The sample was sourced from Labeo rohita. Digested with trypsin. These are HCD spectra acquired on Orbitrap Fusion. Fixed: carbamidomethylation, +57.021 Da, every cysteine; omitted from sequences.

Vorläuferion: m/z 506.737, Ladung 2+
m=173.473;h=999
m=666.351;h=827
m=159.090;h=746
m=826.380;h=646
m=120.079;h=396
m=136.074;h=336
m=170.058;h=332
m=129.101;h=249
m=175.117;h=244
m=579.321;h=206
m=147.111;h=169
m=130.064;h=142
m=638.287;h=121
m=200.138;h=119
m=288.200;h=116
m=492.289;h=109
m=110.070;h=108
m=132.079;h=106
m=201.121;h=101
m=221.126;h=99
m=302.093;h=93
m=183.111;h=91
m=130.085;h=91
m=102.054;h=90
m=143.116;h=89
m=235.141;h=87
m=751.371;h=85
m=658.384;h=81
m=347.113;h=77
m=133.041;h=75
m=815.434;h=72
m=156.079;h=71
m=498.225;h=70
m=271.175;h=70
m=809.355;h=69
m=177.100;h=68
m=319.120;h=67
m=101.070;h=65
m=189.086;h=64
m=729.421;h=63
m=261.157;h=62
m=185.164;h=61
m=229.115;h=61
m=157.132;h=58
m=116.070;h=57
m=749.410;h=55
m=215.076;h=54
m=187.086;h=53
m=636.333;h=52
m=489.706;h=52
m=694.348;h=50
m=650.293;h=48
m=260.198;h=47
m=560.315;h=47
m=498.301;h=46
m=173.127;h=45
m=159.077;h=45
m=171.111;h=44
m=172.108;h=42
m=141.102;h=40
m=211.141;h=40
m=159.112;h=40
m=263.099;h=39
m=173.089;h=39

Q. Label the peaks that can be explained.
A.
- 175.117: y1 +R
- 288.200: y2 +L
- 492.289: y4 +GF
- 579.321: y5 +S
- 666.351: y6 +S
- 826.380: y7 +C
- 347.113: b2 +WC
- 271.175: y2-NH3
- 809.355: y7-NH3
- 319.120: a2
- 261.157: internal-FL
- 120.079: imm. F
- 133.041: imm. C(cam)
- 159.090: imm. W

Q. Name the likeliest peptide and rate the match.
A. WCSSGFLR [confident, 99%]